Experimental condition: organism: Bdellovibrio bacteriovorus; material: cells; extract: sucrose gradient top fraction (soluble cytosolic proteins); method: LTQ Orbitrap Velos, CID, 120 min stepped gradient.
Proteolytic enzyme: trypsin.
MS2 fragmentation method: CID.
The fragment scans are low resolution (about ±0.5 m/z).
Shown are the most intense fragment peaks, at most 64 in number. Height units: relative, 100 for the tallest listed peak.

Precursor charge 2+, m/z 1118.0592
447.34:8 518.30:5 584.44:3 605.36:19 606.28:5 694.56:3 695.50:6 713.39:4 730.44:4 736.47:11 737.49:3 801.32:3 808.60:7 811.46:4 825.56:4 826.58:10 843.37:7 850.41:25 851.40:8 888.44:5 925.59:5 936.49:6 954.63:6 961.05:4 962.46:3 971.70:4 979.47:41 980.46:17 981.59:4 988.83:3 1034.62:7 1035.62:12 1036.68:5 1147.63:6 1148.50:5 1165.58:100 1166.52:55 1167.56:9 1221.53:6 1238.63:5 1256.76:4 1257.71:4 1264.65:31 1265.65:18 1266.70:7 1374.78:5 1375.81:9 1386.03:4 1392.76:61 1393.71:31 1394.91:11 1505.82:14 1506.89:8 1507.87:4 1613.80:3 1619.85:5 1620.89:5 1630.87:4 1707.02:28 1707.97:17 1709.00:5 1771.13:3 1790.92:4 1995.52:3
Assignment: LQSTVSNIQVSVENMSAANSR, probability 0.99
Chemical formula: C90H155N29O35S; Mass error: +3.5 ppm; Share of listed intensity explained: 80%
What each peak is: 1165.58 = y11 | 1392.76 = y13 | 1166.52 = y11 M+1 | 979.47 = y9 | 1393.71 = y13 M+1 | 1264.65 = y12 | 1707.02 = y16 | 850.41 = y8 | 605.36 = y6 | 1265.65 = y12 M+1 | 980.46 = y9 M+1 | 1707.97 = y16 M+1 | 1505.82 = y14 | 736.47 = y7 | 826.58 = b8-NH3 | 447.34 = y4 | 851.40 = y8 M+1 | 1506.89 = y14 M+1 | 843.37 = b8 | 954.63 = b9-NH3 | 1147.63 = y11-H2O | 1374.78 = y13-H2O | 1238.63 = b12-H2O | 1619.85 = y15 | 1620.89 = y15 M+1 | 518.30 = y5 | 606.28 = y6 M+1 | 971.70 = b9 | 825.56 = b8-H2O | 1630.87 = b15 | 713.39 = b7-NH3 | 1256.76 = b12 | 1257.71 = b12 M+1 | 730.44 = b7 | 1613.80 = b15-NH3 | 737.49 = y7 M+1 | 962.46 = y9-NH3